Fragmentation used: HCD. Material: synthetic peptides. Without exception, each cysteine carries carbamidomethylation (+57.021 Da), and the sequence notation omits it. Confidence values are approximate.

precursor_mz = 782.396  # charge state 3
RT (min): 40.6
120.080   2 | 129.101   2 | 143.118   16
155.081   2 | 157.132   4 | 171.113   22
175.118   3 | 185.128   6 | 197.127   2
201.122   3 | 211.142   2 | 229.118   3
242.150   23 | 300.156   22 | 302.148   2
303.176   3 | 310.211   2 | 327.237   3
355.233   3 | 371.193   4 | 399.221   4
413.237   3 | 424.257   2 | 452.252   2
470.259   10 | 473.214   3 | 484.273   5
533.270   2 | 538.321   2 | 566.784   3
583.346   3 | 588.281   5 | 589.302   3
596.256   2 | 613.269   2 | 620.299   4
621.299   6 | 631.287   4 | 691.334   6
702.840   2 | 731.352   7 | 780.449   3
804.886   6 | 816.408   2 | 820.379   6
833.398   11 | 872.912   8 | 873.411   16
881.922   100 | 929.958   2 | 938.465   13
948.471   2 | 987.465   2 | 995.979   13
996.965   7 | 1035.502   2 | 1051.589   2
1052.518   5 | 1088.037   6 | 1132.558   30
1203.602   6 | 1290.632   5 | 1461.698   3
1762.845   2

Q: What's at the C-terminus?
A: R (arginine).

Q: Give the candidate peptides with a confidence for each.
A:
1. AVALDLPGFGNSAPSKEASTEAGR 99%

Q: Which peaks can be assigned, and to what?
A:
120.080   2 immonium F | 129.101   2 ? | 143.118   16 a(2)+
155.081   2 int PG | 157.132   4 int AL-CO | 171.113   22 b(2)+
175.118   3 y(1)+ | 185.128   6 int AL | 197.127   2 ?
201.122   3 int LD-CO | 211.142   2 int LP | 229.118   3 int LD
242.150   23 b(3)+ | 300.156   22 int ALD | 302.148   2 int PGF
303.176   3 y(3)+ | 310.211   2 ? | 327.237   3 a(4)+
355.233   3 b(4)+ | 371.193   4 ? | 399.221   4 int VALD
413.237   3 int ALDL | 424.257   2 ? | 452.252   2 b(5)-H2O+
470.259   10 b(5)+ | 473.214   3 int PGFGN | 484.273   5 ?
533.270   2 y(5)+ | 538.321   2 ? | 566.784   3 y(11)++
583.346   3 b(6)+ | 588.281   5 ? | 589.302   3 ?
596.256   2 ? | 613.269   2 ? | 620.299   4 y(6)+
621.299   6 ? | 631.287   4 ? | 691.334   6 y(7)+
702.840   2 y(14)++ | 731.352   7 y(15)++ | 780.449   3 ?
804.886   6 y(16)++ | 816.408   2 ? | 820.379   6 y(8)+
833.398   11 y(17)++ | 872.912   8 y(18)-H2O++ | 873.411   16 y(18)-NH3++
881.922   100 y(18)++ | 929.958   2 y(19)-NH3++ | 938.465   13 y(19)++
948.471   2 y(9)+ | 987.465   2 y(20)-NH3++ | 995.979   13 y(20)++
996.965   7 ? | 1035.502   2 y(10)+ | 1051.589   2 ?
1052.518   5 y(21)++ | 1088.037   6 y(22)++ | 1132.558   30 y(11)+
1203.602   6 y(12)+ | 1290.632   5 y(13)+ | 1461.698   3 y(15)+
1762.845   2 y(18)+

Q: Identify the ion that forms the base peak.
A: Peak m/z 881.922 -> y(18)++: the last 18 residues (PGFGNSAPSKEASTEAGR), charge 2+.